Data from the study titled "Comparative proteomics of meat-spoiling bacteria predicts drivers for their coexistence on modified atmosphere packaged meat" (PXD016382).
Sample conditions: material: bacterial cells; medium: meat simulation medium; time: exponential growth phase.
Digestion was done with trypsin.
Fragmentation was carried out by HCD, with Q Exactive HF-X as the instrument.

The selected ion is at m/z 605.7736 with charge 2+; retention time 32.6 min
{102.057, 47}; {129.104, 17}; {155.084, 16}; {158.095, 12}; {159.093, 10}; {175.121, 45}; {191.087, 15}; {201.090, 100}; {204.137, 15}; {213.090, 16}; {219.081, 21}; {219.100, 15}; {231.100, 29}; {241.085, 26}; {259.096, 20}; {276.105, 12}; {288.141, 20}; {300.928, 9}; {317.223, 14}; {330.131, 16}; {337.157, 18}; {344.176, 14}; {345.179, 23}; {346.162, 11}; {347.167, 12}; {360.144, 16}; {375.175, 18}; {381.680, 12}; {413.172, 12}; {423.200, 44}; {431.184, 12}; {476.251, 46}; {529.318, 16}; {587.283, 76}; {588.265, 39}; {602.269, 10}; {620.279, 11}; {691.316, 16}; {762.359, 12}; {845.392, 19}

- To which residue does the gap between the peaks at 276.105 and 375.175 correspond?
  Difference 99.070, in line with valine (V) (residue mass 99.068).

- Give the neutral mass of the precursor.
  M = (m/z − 1.00728) × 2 = 1209.533 Da.

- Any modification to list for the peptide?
  Yes, report oxidation on M1.

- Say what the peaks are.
  219.100 -> y2 +EA | 219.081 -> b2 +M(ox)A | 276.105 -> b3 +G | 375.175 -> b4 +V | 620.279 -> b7 +SAS | 691.316 -> b8 +A | 762.359 -> b9 +A | 201.090 -> y2-H2O | 330.131 -> y3-H2O | 431.184 -> y4-H2O | 155.084 -> b2-CH4SO | 602.269 -> b7-H2O | 845.392 -> b10-H2O | 191.087 -> a2 | 345.179 -> internal VSAS | 360.144 -> internal TEE | 102.057 -> imm E

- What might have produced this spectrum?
  M(ox)AGVSASAATEEA
Conf.: confident, 99%

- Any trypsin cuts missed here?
  It has none.

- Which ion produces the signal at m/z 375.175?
  m/z 375.175 corresponds to b4, i.e. the first 4 residues (MAGV), charge 1+.

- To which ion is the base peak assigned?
  You are looking at y2-H2O at m/z 201.090, which corresponds to the last 2 residues (EA), charge 1+ after loss of water.